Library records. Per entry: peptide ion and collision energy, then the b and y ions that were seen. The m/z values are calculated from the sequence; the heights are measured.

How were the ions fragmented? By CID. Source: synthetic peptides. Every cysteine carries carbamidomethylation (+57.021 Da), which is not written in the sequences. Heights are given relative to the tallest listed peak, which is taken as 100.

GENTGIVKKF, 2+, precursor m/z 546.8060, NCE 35
166.086; 5 y1+
187.071; 14 b2+
294.181; 44 y2+
301.114; 6 b3+
317.718; 1 y5++
346.229; 1 y6++
396.753; 5 y7++
400.219; 2 b8++
402.162; 17 b4+
422.276; 37 y3+
453.774; 100 y8++
459.183; 7 b5+
464.267; 16 b9++
518.295; 7 y9++
521.345; 43 y4+
572.267; 14 b6+
634.429; 12 y5+
671.336; 24 b7+
691.450; 52 y6+
792.498; 22 y7+
799.431; 9 b8+
906.541; 15 y8+
927.526; 21 b9+

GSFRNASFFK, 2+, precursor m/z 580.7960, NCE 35
292.129; 1 b3+
294.181; 31 y2+
300.163; 1 y5++
317.159; 1 b6++
357.184; 1 y6++
434.209; 4 b8++
435.235; 2 y7++
441.250; 15 y3+
448.230; 8 b4+
507.743; 6 b9++
508.769; 9 y8++
528.282; 13 y4+
552.285; 28 y9++
562.273; 39 b5+
599.319; 5 y5+
633.310; 13 b6+
713.362; 9 y6+
720.342; 25 b7+
867.411; 100 b8+
869.463; 4 y7+
1014.479; 97 b9+
1016.531; 3 y8+

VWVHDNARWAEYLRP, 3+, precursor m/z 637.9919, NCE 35
193.132; 1 y3++
272.172; 1 y2+
286.155; 12 b2+
319.158; 1 b5++
339.184; 2 y5++
374.703; 1 y6++
376.180; 1 b6++
385.223; 2 b3+
385.256; 2 y3+
489.749; 3 b8++
522.282; 4 b4+
545.793; 3 y8++
548.319; 7 y4+
581.312; 17 y9++
582.789; 10 b9++
618.307; 5 b10++
637.309; 1 b5+
677.362; 3 y5+
682.828; 3 b11++
695.847; 25 y11++
748.399; 4 y6+
751.352; 1 b6+
764.360; 69 b12++
764.376; 69 y12++
813.910; 100 y13++
820.902; 2 b13++
822.389; 2 b7+
898.953; 6 b14++
906.950; 3 y14++
934.478; 2 y7+
978.490; 2 b8+
1090.579; 1 y8+
1161.616; 1 y9+
1164.570; 1 b9+
1275.659; 1 y10+

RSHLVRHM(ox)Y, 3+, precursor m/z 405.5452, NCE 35
122.574; 1 b2++
182.081; 27 y1+
191.103; 3 b3++
233.591; 3 y3++
244.140; 2 b2+
247.645; 10 b4++
297.180; 4 b5++
311.642; 7 y4++
329.117; 30 y2+
361.176; 6 y5++
375.230; 17 b6++
381.199; 41 b3+
417.718; 16 y6++
443.760; 100 b7++
466.175; 5 y3+
486.248; 10 y7++
494.283; 47 b4+
517.277; 75 b8++
529.764; 5 y8++
593.352; 2 b5+
622.277; 10 y4+
721.345; 10 y5+
749.453; 4 b6+
834.429; 3 y6+

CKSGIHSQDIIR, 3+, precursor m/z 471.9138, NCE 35
145.070; 1 b2++
175.119; 19 y1+
201.147; 2 y3++
217.097; 2 b4++
288.203; 9 y2+
289.133; 7 b2+
322.690; 1 y5++
342.168; 34 b6++
366.206; 8 y6++
385.684; 15 b7++
401.287; 29 y3+
433.186; 7 b4+
434.735; 40 y7++
449.714; 16 b8++
491.277; 3 y8++
507.227; 29 b9++
516.314; 30 y4+
519.788; 10 y9++
546.270; 12 b5+
563.304; 100 y10++
563.769; 81 b10++
620.311; 13 b11++
627.352; 24 y11++
644.373; 23 y5+
683.329; 9 b6+
731.405; 61 y6+
770.361; 2 b7+
868.464; 2 y7+
898.420; 1 b8+
1013.447; 1 b9+
1038.569; 1 y9+
1125.601; 1 y10+
1126.531; 1 b10+

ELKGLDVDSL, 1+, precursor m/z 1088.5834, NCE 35
334.161; 1 y3+
371.229; 5 b3+
428.250; 4 b4+
541.334; 20 b5+
656.361; 54 b6+
661.340; 1 y6+
718.362; 18 y7+
755.430; 36 b7+
846.457; 77 y8+
870.457; 100 b8+
957.489; 47 b9+
959.541; 47 y9+

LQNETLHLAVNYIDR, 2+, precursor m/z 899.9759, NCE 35
290.146; 3 y2+
356.193; 3 b3+
403.230; 4 y3+
482.267; 1 y8++
485.235; 4 b4+
510.777; 1 b9++
566.293; 11 y4+
586.283; 4 b5+
607.338; 7 y10++
657.862; 7 y11++
680.336; 55 y5+
699.367; 20 b6+
722.383; 5 y12++
755.407; 2 b13++
779.405; 84 y6+
836.426; 50 b7+
843.434; 11 y14++
850.442; 95 y7+
949.510; 47 b8+
963.526; 62 y8+
1020.547; 24 b9+
1100.585; 100 y9+
1119.616; 28 b10+
1213.669; 42 y10+
1233.659; 10 b11+
1314.716; 24 y11+
1396.722; 10 b12+
1443.759; 6 y12+
1509.806; 4 b13+
1557.802; 9 y13+
1624.833; 21 b14+

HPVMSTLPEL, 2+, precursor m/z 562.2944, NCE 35
235.119; 1 b2+
261.145; 3 y2+
327.157; 1 b6++
334.187; 1 b3+
358.197; 90 y3+
383.699; 1 b7++
432.226; 3 b8++
465.228; 2 b4+
471.281; 3 y4+
496.747; 21 b9++
572.329; 1 y5+
653.308; 2 b6+
659.361; 1 y6+
766.392; 100 b7+
790.401; 1 y7+
863.444; 1 b8+
889.470; 1 y8+
986.523; 1 y9+
992.487; 8 b9+

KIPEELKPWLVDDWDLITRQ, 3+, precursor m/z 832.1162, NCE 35
242.186; 1 b2+
259.158; 1 y4++
299.166; 1 b5++
303.178; 1 y2+
339.239; 1 b3+
373.214; 1 y6++
404.225; 3 y3+
419.755; 1 b7++
466.253; 1 y7++
468.282; 1 b4+
517.309; 3 y4+
523.767; 1 y8++
561.321; 1 b9++
581.280; 1 y9++
597.324; 3 b5+
617.863; 1 b10++
630.393; 5 y5+
667.398; 1 b11++
687.357; 1 y11++
710.408; 2 b6+
724.911; 4 b12++
745.420; 7 y6+
780.396; 1 y12++
782.424; 4 b13++
838.503; 1 b7+
875.464; 2 b14++
892.970; 2 y14++
931.500; 5 y7+
932.978; 5 b15++
935.556; 1 b8+
949.512; 3 y15++
989.520; 3 b16++
1014.033; 3 y16++
1046.062; 2 b17++
1046.526; 7 y8+
1078.555; 1 y17++
1096.586; 2 b18++
1121.635; 1 b9+
1127.081; 100 y18++
1161.553; 6 y9+
1174.636; 5 b19++
1183.623; 8 y19++
1234.719; 1 b10+
1260.622; 2 y10+
1333.788; 1 b11+
1373.706; 1 y11+
1448.815; 1 b12+
1559.785; 1 y12+
1563.842; 1 b13+
1656.838; 3 y13+
1784.933; 1 y14+